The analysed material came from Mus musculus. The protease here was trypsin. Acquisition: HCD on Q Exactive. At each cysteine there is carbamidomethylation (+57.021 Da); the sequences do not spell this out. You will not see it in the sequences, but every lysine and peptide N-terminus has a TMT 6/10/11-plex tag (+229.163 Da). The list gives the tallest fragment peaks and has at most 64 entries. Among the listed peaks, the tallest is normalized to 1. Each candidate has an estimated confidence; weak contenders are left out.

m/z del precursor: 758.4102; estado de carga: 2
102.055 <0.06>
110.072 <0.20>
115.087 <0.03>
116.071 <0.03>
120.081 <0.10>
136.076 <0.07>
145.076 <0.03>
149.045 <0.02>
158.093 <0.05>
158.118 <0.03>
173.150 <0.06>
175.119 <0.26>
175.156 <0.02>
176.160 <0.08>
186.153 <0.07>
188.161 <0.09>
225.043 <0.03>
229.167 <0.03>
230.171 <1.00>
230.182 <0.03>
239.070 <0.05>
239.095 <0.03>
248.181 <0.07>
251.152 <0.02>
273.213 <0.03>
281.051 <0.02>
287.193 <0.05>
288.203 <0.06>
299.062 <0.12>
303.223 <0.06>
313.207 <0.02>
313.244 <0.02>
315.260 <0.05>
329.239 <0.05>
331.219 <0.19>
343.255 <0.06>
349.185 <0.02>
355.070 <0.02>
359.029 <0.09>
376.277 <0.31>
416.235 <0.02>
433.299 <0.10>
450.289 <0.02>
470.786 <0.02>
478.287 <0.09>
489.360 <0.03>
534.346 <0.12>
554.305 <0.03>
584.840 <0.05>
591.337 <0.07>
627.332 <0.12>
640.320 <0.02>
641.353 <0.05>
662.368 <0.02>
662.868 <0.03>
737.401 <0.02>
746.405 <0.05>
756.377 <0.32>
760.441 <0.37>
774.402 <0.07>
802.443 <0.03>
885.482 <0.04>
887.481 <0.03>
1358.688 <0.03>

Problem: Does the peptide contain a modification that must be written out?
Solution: No, there is none to report.

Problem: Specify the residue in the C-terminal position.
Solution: K, that is, lysine.

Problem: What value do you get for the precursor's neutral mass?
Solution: Take the m/z, subtract 1.00728, multiply what remains by 2, and you get 1514.806 Da.

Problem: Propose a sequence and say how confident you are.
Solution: TFYDPETGK (confidence 99%)

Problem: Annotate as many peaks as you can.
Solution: y1 376.277, y2 433.299, y3 534.346, y5 760.441, b1 331.219, b2 478.287, b3 641.353, b4 756.377, a1 303.223, a2 450.289, imm. E 102.055, imm. F 120.081, imm. Y 136.076, intact tag 230.171